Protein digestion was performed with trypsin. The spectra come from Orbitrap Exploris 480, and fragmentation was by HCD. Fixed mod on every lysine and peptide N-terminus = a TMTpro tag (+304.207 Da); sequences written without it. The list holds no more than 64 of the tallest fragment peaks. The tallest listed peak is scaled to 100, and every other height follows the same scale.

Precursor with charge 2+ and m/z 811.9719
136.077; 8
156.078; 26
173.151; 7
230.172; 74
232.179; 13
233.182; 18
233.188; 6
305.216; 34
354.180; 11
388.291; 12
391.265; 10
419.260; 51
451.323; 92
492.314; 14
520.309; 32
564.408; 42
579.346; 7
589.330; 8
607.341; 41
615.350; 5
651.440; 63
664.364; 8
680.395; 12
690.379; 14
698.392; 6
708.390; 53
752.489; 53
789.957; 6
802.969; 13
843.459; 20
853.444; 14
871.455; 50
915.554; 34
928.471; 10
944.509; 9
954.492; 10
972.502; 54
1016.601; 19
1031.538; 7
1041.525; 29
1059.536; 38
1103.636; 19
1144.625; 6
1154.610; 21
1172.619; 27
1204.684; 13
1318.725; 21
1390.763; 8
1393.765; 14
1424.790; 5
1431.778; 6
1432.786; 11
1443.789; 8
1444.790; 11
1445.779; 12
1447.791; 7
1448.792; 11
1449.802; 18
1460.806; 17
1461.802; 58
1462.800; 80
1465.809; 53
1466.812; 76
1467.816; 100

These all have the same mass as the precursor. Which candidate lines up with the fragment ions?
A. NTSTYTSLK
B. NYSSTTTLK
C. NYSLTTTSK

Select A (NTSTYTSLK).

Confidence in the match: 99%
Annotated peaks: 136.077 = immonium Y, 305.216 = tag ion, 391.265 = a(1)+, 419.260 = b(1)+, 451.323 = y(1)+, 492.314 = a(2)+, 520.309 = b(2)+, 564.408 = y(2)+, 579.346 = a(3)+, 589.330 = b(3)-H2O+, 607.341 = b(3)+, 651.440 = y(3)+, 680.395 = a(4)+, 690.379 = b(4)-H2O+, 708.390 = b(4)+, 752.489 = y(4)+, 802.969 = parent-H2O++, 843.459 = a(5)+, 853.444 = b(5)-H2O+, 871.455 = b(5)+, 915.554 = y(5)+, 944.509 = a(6)+, 954.492 = b(6)-H2O+, 972.502 = b(6)+, 1016.601 = y(6)+, 1031.538 = a(7)+, 1041.525 = b(7)-H2O+, 1059.536 = b(7)+, 1103.636 = y(7)+, 1144.625 = a(8)+, 1154.610 = b(8)-H2O+, 1172.619 = b(8)+, 1204.684 = y(8)+